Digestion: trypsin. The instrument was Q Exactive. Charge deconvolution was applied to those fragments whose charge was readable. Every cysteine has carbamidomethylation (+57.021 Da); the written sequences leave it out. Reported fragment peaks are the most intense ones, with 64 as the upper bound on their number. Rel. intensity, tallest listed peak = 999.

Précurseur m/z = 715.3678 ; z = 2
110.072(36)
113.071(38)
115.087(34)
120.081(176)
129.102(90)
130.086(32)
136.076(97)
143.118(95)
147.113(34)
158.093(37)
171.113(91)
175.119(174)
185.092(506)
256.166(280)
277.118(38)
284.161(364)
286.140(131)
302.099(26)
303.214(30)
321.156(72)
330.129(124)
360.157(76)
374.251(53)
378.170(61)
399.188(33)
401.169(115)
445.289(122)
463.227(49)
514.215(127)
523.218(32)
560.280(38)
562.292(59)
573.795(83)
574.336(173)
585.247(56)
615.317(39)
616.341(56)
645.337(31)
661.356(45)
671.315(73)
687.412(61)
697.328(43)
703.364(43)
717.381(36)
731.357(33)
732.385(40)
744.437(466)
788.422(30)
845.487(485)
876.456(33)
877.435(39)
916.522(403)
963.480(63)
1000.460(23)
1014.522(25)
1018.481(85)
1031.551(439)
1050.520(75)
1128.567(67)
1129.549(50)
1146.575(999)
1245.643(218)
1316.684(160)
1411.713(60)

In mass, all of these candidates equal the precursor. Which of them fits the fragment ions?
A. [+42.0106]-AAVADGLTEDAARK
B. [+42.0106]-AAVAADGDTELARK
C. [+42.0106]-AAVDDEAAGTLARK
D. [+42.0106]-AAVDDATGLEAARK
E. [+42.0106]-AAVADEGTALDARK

Answer D: [+42.0106]-AAVDDATGLEAARK. Count the b and y ions that match: 10 for A, 9 for B, 13 for C, 19 for D and 9 for E.

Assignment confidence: 99%
Ions assigned:
| m/z | ion |
|---|---|
| 147.113 | y1+ |
| 303.214 | y2+ |
| 374.251 | y3+ |
| 445.289 | y4+ |
| 574.336 | y5+ |
| 687.412 | y6+ |
| 744.437 | y7+ |
| 845.487 | y8+ |
| 916.522 | y9+ |
| 1031.551 | y10+ |
| 1146.575 | y11+ |
| 573.795 | y11++ |
| 1245.643 | y12+ |
| 1316.684 | y13+ |
| 185.092 | b2+ |
| 284.161 | b3+ |
| 399.188 | b4+ |
| 514.215 | b5+ |
| 585.247 | b6+ |
| 129.102 | y1-H2O+ |
| 130.086 | y1-NH3+ |
| 1014.522 | y10-NH3+ |
| 1128.567 | y11-H2O+ |
| 1129.549 | y11-NH3+ |
| 256.166 | a3+ |
| 143.118 | int. AV-CO |
| 171.113 | int. AV |
| 286.140 | int. AVD |
| 302.099 | int. DDA |
| 330.129 | int. VDD |
| 401.169 | int. AVDD |